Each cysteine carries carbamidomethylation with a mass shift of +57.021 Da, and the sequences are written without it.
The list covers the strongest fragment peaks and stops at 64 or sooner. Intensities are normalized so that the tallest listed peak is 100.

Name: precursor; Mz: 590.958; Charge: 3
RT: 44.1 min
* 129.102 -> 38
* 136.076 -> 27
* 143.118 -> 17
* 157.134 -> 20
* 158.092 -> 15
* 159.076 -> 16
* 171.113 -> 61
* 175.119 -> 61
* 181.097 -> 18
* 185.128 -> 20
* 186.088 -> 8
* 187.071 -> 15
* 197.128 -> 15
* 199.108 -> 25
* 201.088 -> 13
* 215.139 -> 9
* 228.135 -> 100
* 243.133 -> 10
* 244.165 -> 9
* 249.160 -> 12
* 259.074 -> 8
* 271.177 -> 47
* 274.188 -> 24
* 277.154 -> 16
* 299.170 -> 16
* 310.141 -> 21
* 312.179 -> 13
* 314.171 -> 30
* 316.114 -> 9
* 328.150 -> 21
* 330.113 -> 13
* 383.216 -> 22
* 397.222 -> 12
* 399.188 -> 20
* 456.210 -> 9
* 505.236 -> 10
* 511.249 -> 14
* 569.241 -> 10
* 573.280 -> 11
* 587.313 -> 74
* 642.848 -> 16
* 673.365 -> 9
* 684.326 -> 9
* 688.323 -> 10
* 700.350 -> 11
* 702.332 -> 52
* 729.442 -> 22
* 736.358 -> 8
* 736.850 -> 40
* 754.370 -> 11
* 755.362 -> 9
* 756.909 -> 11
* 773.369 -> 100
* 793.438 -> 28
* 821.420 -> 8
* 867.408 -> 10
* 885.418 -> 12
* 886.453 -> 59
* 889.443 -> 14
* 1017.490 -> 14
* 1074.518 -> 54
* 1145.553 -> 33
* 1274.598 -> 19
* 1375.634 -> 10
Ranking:
- LGGAPTEAGMIADGFAHR (99%)
Intensity explained: 74%; Bond coverage: 15 of 17; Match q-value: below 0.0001; Organism: Frankia alni; Neutral mass: 1769.852 Da; Order taken from the database: L1-G2, G14-F15
What each peak is: 143.118: a2 | 157.134: int. IA-28 | 158.092: y1-17 | 159.076: int. AD-28 | 171.113: b2 | 175.119: y1 | 181.097: int. PT-18 | 185.128: int. IA | 186.088: int. GGA | 187.071: int. AD | 199.108: int. PT | 201.088: int. EA | 228.135: b3 | 271.177: a4 | 299.170: b4 | 310.141: int. PTE-18 | 312.179: y2 | 328.150: int. PTE | 383.216: y3 | 399.188: int. APTE | 456.210: int. PTEAG | 573.280: y11(2+) | 587.313: y5 | 684.326: y6-18 | 688.323: y13(2+) | 702.332: y6 | 736.358: b9-18 | 736.850: y14(2+) | 754.370: b9 | 755.362: y7-18 | 773.369: y7 | 867.408: b10-18 | 885.418: b10 | 886.453: y8 | 1017.490: y9 | 1074.518: y10 | 1145.553: y11 | 1274.598: y12 | 1375.634: y13

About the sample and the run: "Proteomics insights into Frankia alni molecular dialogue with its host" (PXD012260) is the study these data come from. The sample material stems from Frankia alni ACN14a. Sample details: strain: ACN14a. The protease used was trypsin. Spectra were acquired on Q Exactive.